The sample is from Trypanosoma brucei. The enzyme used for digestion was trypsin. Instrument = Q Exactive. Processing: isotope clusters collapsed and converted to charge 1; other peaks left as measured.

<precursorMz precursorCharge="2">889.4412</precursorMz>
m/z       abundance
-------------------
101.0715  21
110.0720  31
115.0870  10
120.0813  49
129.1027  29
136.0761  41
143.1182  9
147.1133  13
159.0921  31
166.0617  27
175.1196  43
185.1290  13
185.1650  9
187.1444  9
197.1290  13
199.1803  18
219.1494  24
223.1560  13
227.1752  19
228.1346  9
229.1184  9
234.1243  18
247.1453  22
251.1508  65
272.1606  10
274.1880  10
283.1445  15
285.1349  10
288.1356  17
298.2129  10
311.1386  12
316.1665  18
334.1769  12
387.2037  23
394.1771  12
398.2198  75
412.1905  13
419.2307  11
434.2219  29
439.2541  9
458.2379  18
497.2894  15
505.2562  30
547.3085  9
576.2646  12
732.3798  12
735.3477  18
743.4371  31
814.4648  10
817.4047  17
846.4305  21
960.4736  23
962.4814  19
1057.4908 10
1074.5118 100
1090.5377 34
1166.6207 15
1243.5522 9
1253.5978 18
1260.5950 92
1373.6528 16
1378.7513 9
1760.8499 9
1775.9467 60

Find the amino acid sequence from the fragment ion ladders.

From precursor m/z 889.4412 and charge 2+, the neutral mass comes to 1776.868 Da.

Reading the y ions from the C-terminus, with water plus a proton (19.018) as the start:
y1 175.1196: +156.1018 = R
y2 274.1880: +99.0684 = V
y3 434.2219: +160.0339 = C(+57.02)
y4 505.2562: +71.0343 = A
y6 732.3798: +227.1236 = a gap that fits A + R, or L/I + N, or Q + V (order open)
y7 846.4305: +114.0507 = N
y8 960.4736: +114.0431 = N
y9 1074.5118: +114.0382 = N
y10 1260.5950: +186.0832 = W
MH+ minus the last y ion: 517.28 = unidentified residues

b series, read from the N-terminus, beginning at a proton (1.007):
b2 247.1453: +246.1380 = a gap that fits F + V (order open)
b3 334.1769: +87.0316 = S

b 334.1769 plus y 1260.5950 differs from the neutral mass plus two protons by 184.11 = a gap that fits A + L/I (order open)

So far the sequence reads <246.1380>S<184.11>WNNN<227.1236>AC[+57.0215]VR, with masses in place of the unread parts.

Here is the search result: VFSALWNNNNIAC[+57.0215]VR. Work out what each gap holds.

246.1380 Da is VF, whose residues add up to 246.137.
184.11 Da is AL, whose residues add up to 184.121.
227.1236 Da is NI, whose residues add up to 227.127.
Its calculated mass is 1776.873 Da, and the precursor gives 1776.868.

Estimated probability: 0.99
Fragment ions:
m/z 175.1196: y1 +R
m/z 274.1880: y2 +V
m/z 434.2219: y3 +C[+57.0215]
m/z 505.2562: y4 +A
m/z 732.3798: y6 +NI
m/z 846.4305: y7 +N
m/z 960.4736: y8 +N
m/z 1074.5118: y9 +N
m/z 1260.5950: y10 +W
m/z 247.1453: b2 +VF
m/z 334.1769: b3 +S
m/z 1057.4908: y9-NH3
m/z 1243.5522: y10-NH3
m/z 316.1665: b3-H2O
m/z 387.2037: b4-H2O
m/z 219.1494: a2
m/z 185.1290: internal AL
m/z 228.1346: internal NI
m/z 272.1606: internal SAL
m/z 419.2307: internal FSAL
m/z 458.2379: internal SALW
m/z 120.0813: Imm-F
m/z 159.0921: Imm-W